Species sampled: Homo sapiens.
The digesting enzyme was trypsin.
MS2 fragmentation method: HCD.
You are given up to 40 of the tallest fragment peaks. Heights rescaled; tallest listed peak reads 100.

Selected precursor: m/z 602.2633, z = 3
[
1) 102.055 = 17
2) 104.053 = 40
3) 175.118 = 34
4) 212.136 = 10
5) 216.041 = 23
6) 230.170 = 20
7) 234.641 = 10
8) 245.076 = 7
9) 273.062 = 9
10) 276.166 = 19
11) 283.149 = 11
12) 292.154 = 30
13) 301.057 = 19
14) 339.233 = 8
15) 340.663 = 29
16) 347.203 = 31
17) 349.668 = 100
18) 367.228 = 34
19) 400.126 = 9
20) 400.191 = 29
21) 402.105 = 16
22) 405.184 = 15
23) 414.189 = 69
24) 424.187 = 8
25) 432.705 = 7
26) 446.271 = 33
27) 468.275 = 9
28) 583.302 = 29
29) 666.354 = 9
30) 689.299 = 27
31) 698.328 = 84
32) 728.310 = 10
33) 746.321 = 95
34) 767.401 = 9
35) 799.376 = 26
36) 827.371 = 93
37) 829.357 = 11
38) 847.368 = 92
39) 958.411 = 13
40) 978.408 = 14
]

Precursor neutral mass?
Take the m/z, subtract 1.00728, multiply what remains by 3, and you get 1803.768 Da.

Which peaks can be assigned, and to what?
175.118 = y1+; 276.166 = y2+; 347.203 = y3+; 446.271 = y4+; 689.299 = y5+; 746.321 = y6+; 847.368 = y7+; 424.187 = y7++; 978.408 = y8+; 367.228 = b1+; 468.275 = b2+; 234.641 = b2++; 583.302 = b3+; 292.154 = b3++; 698.328 = b4+; 349.668 = b4++; 827.371 = b5+; 414.189 = b5++; 958.411 = b6+; 728.310 = y6-H2O+; 829.357 = y7-H2O+; 283.149 = b3-H2O++; 340.663 = b4-H2O++; 405.184 = b5-H2O++; 339.233 = a1+; 799.376 = a5+; 245.076 = DE internal; 273.062 = GY[+79.9663]-CO internal; 301.057 = GY[+79.9663] internal; 400.126 = GY[+79.9663]V internal; 402.105 = TGY[+79.9663] internal; 102.055 = Imm-E; 104.053 = Imm-M; 216.041 = Imm-Y(ph); 230.170 = cleaved tag

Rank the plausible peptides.
[+229.1629]-HTDDEMTGY[+79.9663]VATR (99%)

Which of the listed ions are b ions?
b1, b2, b3, b4, b5 and b6.